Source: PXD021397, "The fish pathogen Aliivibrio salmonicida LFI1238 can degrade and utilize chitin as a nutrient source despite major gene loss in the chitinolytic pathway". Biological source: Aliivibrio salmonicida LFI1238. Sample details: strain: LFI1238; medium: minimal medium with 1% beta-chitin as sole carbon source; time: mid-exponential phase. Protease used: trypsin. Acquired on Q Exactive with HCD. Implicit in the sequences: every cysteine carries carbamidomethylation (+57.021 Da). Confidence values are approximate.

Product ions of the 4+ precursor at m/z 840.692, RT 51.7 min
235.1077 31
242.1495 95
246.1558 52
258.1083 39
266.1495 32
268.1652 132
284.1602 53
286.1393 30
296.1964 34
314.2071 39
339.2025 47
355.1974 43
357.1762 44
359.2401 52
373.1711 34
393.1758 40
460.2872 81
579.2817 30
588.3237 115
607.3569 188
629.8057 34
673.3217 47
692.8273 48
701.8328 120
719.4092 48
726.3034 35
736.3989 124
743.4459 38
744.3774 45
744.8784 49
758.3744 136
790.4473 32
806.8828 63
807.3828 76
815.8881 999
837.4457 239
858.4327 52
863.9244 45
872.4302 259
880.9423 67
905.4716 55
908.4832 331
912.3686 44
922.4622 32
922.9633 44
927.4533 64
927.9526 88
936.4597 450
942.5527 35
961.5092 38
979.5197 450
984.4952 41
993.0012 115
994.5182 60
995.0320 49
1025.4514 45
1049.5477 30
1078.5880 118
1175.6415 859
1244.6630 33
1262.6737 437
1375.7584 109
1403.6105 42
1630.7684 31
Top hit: KVNTYLADHDTSGLDIQILSPVAATEFTLAR
Estimated probability: 99%
Alternative assignments: n/a
PTMs: none | Molecular formula: C149H239N39O49 | Calculated mass: 3358.7409 Da | Bonds covered: 23 of 30 | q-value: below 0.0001 | Species: Aliivibrio salmonicida | Observed mass: 3358.739 Da
Fragment matches: 246.1558 (y2 +AR), 359.2401 (y3 +L), 460.2872 (y4 +T), 607.3569 (y5 +F), 736.3989 (y6 +E), 837.4457 (y7 +T), 908.4832 (y8 +A), 979.5197 (y9 +A), 1078.5880 (y10 +V), 1175.6415 (y11 +P), 588.3237 (y11++), 1262.6737 (y12 +S), 1375.7584 (y13 +L), 719.4092 (b6), 790.4473 (b7 +A), 905.4716 (b8 +D), 579.2817 (b10++ +HD), 629.8057 (b11++ +T), 673.3217 (b12++ +S), 701.8328 (b13++ +G), 758.3744 (b14++ +L), 1630.7684 (b15 +D), 815.8881 (b15++), 872.4302 (b16++ +I), 936.4597 (b17++ +Q), 993.0012 (b18++ +I), 1049.5477 (b19++ +L), 961.5092 (y9-H2O), 1244.6630 (y12-H2O), 692.8273 (b13-H2O++), 806.8828 (b15-H2O++), 807.3828 (b15-NH3++), 863.9244 (b16-NH3++), 927.4533 (b17-H2O++), 927.9526 (b17-NH3++), 984.4952 (b18-NH3++), 242.1495 (int IQ), 266.1495 (int SPV-H2O), 268.1652 (int PVA), 284.1602 (int SPV), 286.1393 (int GLD), 296.1964 (int ILS-H2O), 314.2071 (int ILS), 339.2025 (int PVAA), 355.1974 (int SPVA), 357.1762 (int DIQ), 373.1711 (int SGLD)